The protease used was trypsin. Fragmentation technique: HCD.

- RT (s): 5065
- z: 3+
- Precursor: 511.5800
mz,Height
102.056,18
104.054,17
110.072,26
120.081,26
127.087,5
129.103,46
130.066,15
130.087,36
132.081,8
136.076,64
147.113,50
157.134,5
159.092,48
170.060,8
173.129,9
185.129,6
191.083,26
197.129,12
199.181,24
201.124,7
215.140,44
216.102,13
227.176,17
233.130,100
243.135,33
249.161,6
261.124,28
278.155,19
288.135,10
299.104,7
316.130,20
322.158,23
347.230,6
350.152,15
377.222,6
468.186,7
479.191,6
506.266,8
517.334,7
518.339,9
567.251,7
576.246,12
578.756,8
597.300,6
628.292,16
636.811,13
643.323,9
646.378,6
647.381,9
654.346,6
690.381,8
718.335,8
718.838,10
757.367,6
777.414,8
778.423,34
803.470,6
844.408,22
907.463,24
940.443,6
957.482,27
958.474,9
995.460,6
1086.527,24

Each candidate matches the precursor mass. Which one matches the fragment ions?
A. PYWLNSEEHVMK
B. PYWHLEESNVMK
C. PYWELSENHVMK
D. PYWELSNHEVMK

Answer: D
For the b and y ions, the match counts are 10 for A, 9 for B, 13 for C and 15 for D.

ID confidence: 99%
Peak assignments: 102.056 (immonium E) | 104.054 (immonium M) | 110.072 (immonium H) | 129.103 (y1-H2O+) | 130.087 (y1-NH3+) | 136.076 (immonium Y) | 147.113 (y1+) | 159.092 (immonium W) | 173.129 (int. LS-CO) | 201.124 (int. LS) | 233.130 (a2+) | 261.124 (b2+) | 278.155 (y2+) | 288.135 (int. WE-CO) | 316.130 (int. WE) | 322.158 (int. YW-CO) | 350.152 (int. YW) | 377.222 (y3+) | 468.186 (int. SNHE) | 479.191 (int. YWE) | 506.266 (y4+) | 576.246 (b4+) | 578.756 (b9++) | 628.292 (b10++) | 636.811 (y10++) | 643.323 (y5+) | 718.335 (y11++) | 718.838 (y11++ iso1) | 757.367 (y6+) | 844.408 (y7+) | 957.482 (y8+) | 1086.527 (y9+)
Probable second peptide in the scan: LEMEGITVK (2+), giving 243.135 (b2+) | 347.230 (y3+) | 517.334 (y5+) | 646.378 (y6+) | 777.414 (y7+)